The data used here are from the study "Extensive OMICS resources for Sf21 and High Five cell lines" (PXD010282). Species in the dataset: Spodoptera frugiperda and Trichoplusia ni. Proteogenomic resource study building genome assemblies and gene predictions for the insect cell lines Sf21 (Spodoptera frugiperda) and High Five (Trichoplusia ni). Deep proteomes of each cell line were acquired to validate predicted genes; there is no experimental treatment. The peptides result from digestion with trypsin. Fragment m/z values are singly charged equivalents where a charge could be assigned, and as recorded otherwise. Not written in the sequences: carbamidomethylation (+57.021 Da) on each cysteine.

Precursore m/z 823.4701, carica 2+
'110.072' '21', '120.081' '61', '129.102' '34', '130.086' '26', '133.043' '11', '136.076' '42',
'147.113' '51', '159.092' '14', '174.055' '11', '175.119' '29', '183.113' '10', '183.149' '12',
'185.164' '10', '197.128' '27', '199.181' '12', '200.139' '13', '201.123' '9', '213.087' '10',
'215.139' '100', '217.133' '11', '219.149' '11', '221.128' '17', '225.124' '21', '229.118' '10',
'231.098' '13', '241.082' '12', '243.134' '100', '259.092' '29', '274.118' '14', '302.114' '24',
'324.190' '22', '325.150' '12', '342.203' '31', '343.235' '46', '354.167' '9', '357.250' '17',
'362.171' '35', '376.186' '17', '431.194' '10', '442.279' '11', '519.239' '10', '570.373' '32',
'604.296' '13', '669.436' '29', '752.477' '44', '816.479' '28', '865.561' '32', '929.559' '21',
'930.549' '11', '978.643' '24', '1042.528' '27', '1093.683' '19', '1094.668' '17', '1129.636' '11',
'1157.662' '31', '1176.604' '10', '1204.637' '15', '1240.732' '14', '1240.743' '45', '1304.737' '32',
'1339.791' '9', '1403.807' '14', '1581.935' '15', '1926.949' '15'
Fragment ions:
147.11: y1 +K
357.25: y3 +PI
570.37: y5 +GR
669.44: y6 +V
816.48: y7 +M[Oxidation]
929.56: y8 +L
1157.66: y10 +DL
1304.74: y11 +F
1403.81: y12 +V
243.13: b2 +EI
342.20: b3 +V
604.30: b5 +FD
129.10: y1-H2O
130.09: y1-NH3
752.48: y7-CH4SO
865.56: y8-CH4SO
978.64: y9-CH4SO
1240.74: y11-CH4SO
225.12: b2-H2O
324.19: b3-H2O
215.14: a2
201.12: int DL-CO
229.12: int DL
362.17: int VFD
376.19: int FDL
120.08: imm. F
Candidate peptides:
1) EIVFDLLM[Oxidation]VGRPIK (very strong)
PTMs: oxidation on M8
Theoretical neutral mass: 1644.9273 Da
Share of listed intensity explained: 59%
Backbone bonds with an ion: 10 of 13
Precursor neutral mass: 1644.926 Da
Residues whose order the peaks leave open: E1-I2, G10-R11, P12-I13